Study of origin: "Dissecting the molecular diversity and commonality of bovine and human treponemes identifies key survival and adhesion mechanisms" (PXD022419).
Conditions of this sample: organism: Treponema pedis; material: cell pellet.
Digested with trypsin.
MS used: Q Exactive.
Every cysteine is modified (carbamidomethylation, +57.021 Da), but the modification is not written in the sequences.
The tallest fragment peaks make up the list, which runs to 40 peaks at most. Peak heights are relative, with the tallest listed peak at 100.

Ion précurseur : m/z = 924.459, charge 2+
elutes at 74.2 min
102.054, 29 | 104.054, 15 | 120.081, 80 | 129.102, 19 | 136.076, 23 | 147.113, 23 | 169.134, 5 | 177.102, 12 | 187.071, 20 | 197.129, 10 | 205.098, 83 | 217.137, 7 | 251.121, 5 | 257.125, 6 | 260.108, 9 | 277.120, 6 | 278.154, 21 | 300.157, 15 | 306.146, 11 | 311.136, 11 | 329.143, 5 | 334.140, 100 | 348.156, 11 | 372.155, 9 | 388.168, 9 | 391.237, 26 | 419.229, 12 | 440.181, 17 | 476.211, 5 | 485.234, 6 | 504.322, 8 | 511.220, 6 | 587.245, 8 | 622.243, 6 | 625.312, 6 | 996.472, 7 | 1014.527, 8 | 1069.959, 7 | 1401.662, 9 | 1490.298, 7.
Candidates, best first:
* FGEIMQQAEFYILMK: 0.99
Modified residues: none
Elemental formula: C86H130N18O23S2
Intensity explained: 81%
Source protein: Glycine reductase complex protein GrdC (grdC, S6A7X5)
Measured neutral mass: 1846.903 Da
Residues the ladder does not order: F1-G2, I4-Q7, A8-Y11
Assignments:
102.05,imm E
104.05,imm M
120.08,imm F
129.10,y1-H2O+
136.08,imm Y
147.11,y1+
177.10,a2+
187.07,internal GE
205.10,b2+
257.13,internal QQ
260.11,internal MQ
277.12,internal EF
278.15,y2+
300.16,internal GEI
306.15,a3+
334.14,b3+
348.16,internal AEF
388.17,internal MQQ
391.24,y3+
440.18,internal EFY
504.32,y4+
511.22,internal AEFY
1014.53,y8+